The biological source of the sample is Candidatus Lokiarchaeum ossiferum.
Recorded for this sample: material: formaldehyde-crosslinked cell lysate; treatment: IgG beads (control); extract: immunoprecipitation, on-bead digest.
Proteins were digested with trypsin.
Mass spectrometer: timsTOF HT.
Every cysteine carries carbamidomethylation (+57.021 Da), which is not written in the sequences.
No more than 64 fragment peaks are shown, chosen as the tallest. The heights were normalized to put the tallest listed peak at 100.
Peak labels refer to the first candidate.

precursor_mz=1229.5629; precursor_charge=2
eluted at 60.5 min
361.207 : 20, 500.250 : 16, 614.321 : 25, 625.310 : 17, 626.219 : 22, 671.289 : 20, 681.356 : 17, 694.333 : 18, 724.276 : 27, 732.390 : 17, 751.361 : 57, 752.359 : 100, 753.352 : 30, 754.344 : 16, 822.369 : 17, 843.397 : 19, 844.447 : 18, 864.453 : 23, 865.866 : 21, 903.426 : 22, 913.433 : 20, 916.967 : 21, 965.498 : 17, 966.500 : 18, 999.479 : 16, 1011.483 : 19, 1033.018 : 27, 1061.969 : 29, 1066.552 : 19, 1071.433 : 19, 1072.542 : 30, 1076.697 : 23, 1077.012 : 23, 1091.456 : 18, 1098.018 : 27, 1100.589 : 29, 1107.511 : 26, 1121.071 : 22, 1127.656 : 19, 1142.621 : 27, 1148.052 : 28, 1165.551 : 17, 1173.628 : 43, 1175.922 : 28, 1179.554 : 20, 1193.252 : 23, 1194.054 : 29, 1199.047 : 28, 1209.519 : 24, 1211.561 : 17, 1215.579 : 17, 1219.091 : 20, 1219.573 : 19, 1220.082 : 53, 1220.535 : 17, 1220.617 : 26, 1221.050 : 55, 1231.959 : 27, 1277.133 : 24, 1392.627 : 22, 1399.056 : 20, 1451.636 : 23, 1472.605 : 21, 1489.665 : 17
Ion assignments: {"y3": 361.207, "y6": 694.333, "y7": 751.361, "y8": 864.453, "y9": 965.498, "y10": 1066.552, "y13": 1489.665, "b6": 753.352, "y11-18": 1179.554, "b7-18": 822.369, "parent-18^2+": 1220.535, "parent-17^2+": 1221.050, "y9 iso1": 966.500}
Hits:
- YINNTFSEEYMTTLGADFVDK	strong, 90%
Precursor mass error: +2.7 ppm | Matched intensity: 21% | Bonds covered: 8 of 20 | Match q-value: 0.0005 | Source protein: GTP-binding protein (NEF87_004000, A0ABY6HW30) | Protein's organism: Candidatus Lokiarchaeum